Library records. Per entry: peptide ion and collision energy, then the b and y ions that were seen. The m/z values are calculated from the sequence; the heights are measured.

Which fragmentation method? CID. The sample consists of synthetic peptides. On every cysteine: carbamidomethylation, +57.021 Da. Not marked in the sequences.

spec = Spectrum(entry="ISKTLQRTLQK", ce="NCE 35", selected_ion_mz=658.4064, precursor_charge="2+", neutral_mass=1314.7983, mz=np.array([275.17,329.22,388.26,430.27,489.30,494.30,521.32,543.35,558.35,585.35,601.86,645.40,671.41,773.46,827.51,886.55,928.56,987.59,1041.64,1115.69,1169.70,1202.72]), ab=np.array([23,8,21,18,10,31,15,10,92,97,45,31,3,39,16,40,47,65,100,3,47,3]), assignment=["y2","b3","y3","b4","y4","y8^2","b9^2","b5","y9^2","b10^2","y10^2","y5","b6","y6","b7","y7","b8","y8","b9","y9","b10","y10"])

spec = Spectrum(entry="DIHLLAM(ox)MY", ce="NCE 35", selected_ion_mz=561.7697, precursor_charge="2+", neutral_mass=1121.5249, mz=np.array([182.08,229.12,313.12,366.18,405.71,447.71,460.16,471.23,479.26,504.26,531.19,592.35,644.28,663.38,757.36,810.42,894.42,941.46]), ab=np.array([37,3,61,5,8,3,31,98,14,6,33,30,4,32,5,97,5,100]), assignment=["y1","b2","y2","b3","b7^2","y7^2","y3","b8^2","b4","y8^2","y4","b5","y5","b6","y6","b7","y7","b8"])

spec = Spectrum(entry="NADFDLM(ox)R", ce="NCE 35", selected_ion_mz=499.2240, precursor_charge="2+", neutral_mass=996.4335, mz=np.array([175.12,186.09,301.11,322.15,349.17,406.68,435.24,442.20,448.18,550.27,563.21,676.29,697.33,812.36,823.33,883.40]), ab=np.array([7,31,11,7,3,5,12,18,12,31,5,3,54,100,4,3]), assignment=["y1","b2","b3","y2","y5^2","y6^2","y3","y7^2","b4","y4","b5","b6","y5","y6","b7","y7"])

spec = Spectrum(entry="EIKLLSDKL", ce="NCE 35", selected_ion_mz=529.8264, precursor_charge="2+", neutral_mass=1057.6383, mz=np.array([242.66,243.13,260.20,299.20,342.72,371.23,375.22,400.23,408.76,462.26,464.28,465.31,484.31,575.34,597.40,688.42,799.46,816.52,927.55]), ab=np.array([4,13,19,4,19,11,6,8,26,25,100,64,13,25,8,21,17,21,19]), assignment=["b4^2","b2","y2","b5^2","b6^2","b3","y3","b7^2","y7^2","y4","b8^2","y8^2","b4","y5","b5","y6","b7","y7","b8"])

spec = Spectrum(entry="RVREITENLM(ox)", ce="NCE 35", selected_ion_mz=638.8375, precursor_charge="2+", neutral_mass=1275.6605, mz=np.array([279.14,378.23,393.18,412.28,442.75,499.77,511.25,522.22,541.32,556.31,623.27,654.40,736.35,884.49,998.54,1111.62,1120.57]), ab=np.array([8,6,6,19,64,56,3,3,11,100,6,3,6,6,3,6,3]), assignment=["y2","b6^2","y3","b3","b7^2","b8^2","y8^2","y4","b4","b9^2","y5","b5","y6","b7","b8","b9","y9"])

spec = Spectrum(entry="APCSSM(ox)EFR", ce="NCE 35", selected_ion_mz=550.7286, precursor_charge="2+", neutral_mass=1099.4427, mz=np.array([169.10,175.12,322.19,329.13,343.15,416.16,451.23,466.68,503.19,515.21,598.27,650.23,685.30,772.33,779.27,926.34,932.36]), ab=np.array([4,6,28,15,1,6,7,55,4,100,8,2,18,39,16,5,39]), assignment=["b2","y1","y2","b3","y5^2","b4","y3","y7^2","b5","y8^2","y4","b6","y5","y6","b7","b8","y7"])

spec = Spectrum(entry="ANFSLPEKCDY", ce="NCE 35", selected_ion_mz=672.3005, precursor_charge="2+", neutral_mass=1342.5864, mz=np.array([297.11,333.16,420.19,444.23,457.14,533.27,579.76,581.76,585.23,630.32,714.28,759.37,811.33,887.46,924.41,1011.45,1047.49,1158.51,1162.52]), ab=np.array([3,4,4,2,3,19,4,29,5,8,1,1,100,2,8,9,5,4,6]), assignment=["y2","b3","b4","b8^2","y3","b5","y9^2","b10^2","y4","b6","y5","b7","y6","b8","y7","y8","b9","y9","b10"])

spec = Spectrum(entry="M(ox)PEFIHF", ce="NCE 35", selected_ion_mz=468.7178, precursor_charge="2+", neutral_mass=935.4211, mz=np.array([166.09,245.10,303.15,374.14,386.18,395.20,416.23,521.21,563.30,634.29,692.34,771.35,789.39]), ab=np.array([26,13,38,11,100,38,13,4,19,19,25,34,17]), assignment=["y1","b2","y2","b3","b6^2","y6^2","y3","b4","y4","b5","y5","b6","y6"])

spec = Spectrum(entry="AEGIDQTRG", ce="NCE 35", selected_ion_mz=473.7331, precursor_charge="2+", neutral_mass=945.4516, mz=np.array([201.09,232.14,258.11,288.64,333.19,345.18,371.19,373.69,436.22,438.21,461.25,486.22,576.27,614.28,689.36,715.33,746.38]), ab=np.array([39,7,18,10,14,3,30,14,26,11,20,12,100,10,8,3,97]), assignment=["b2","y2","b3","y5^2","y3","y6^2","b4","y7^2","b8^2","y8^2","y4","b5","y5","b6","y6","b7","y7"])

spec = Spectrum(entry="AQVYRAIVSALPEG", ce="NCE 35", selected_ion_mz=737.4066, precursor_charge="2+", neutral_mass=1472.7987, mz=np.array([302.13,415.22,486.26,530.30,573.29,586.84,588.32,618.34,635.37,637.86,672.36,689.37,699.89,802.46,901.53,988.56,1059.59,1172.68,1175.64]), ab=np.array([55,13,2,5,20,10,2,2,3,2,12,4,7,10,38,6,22,100,2]), assignment=["y3","y4","y5","b10^2","y6","b11^2","y11^2","b5","b12^2","y12^2","y7","b6","b13^2","b7","b8","b9","b10","b11","y11"])

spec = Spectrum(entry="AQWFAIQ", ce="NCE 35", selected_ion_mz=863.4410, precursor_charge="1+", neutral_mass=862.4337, mz=np.array([386.18,478.27,533.25,604.29,664.35,717.37,792.40]), ab=np.array([2,4,5,23,10,100,1]), assignment=["b3","y4","b4","b5","y5","b6","y6"])

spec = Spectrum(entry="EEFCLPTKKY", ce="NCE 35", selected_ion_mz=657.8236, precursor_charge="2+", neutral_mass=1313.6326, mz=np.array([259.09,310.18,406.16,438.27,455.25,528.78,539.32,566.19,567.29,593.30,636.37,679.28,749.46,909.49,1005.47,1056.55,1133.57]), ab=np.array([9,21,6,15,62,71,6,26,47,18,100,9,26,21,9,18,9]), assignment=["b2","y2","b3","y3","y7^2","y8^2","y4","b4","b9^2","y9^2","y5","b5","y6","y7","b8","y8","b9"])

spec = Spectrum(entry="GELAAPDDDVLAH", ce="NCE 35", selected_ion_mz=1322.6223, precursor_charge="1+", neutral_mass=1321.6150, mz=np.array([439.27,442.23,539.28,554.29,654.31,669.32,769.34,784.35,881.40,884.36,952.44,983.43,1023.47,1096.52,1136.56,1167.55]), ab=np.array([7,2,3,14,5,22,7,3,100,8,39,20,23,36,43,62]), assignment=["y4","b5","b6","y5","b7","y6","b8","y7","y8","b9","y9","b10","y10","b11","y11","b12"])

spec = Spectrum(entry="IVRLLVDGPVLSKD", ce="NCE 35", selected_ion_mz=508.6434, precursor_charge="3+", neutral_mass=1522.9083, mz=np.array([185.13,213.16,231.63,241.68,262.14,298.22,329.69,347.75,349.17,358.20,369.26,405.27,415.72,433.78,462.26,465.25,482.34,531.84,561.32,578.33,588.38,595.43,631.90,656.39,658.38,694.50,695.94,705.92,715.40,809.52,830.43,866.55,929.49,963.60,1062.67,1175.75,1262.78]), ab=np.array([4,6,1,1,16,14,80,28,71,34,8,26,31,32,85,13,27,26,22,3,23,34,20,26,35,37,100,5,16,21,31,34,5,1,5,2,2]), assignment=["b3^2","b2","y4^2","b4^2","y2","b5^2","y6^2","b6^2","y3","y7^2","b3","b7^2","y8^2","b8^2","y4","y9^2","b4","b10^2","y5","y11^2","b11^2","b5","b12^2","y12^2","y6","b6","b13^2","y13^2","y7","b7","y8","b8","y9","b9","b10","b11","b12"])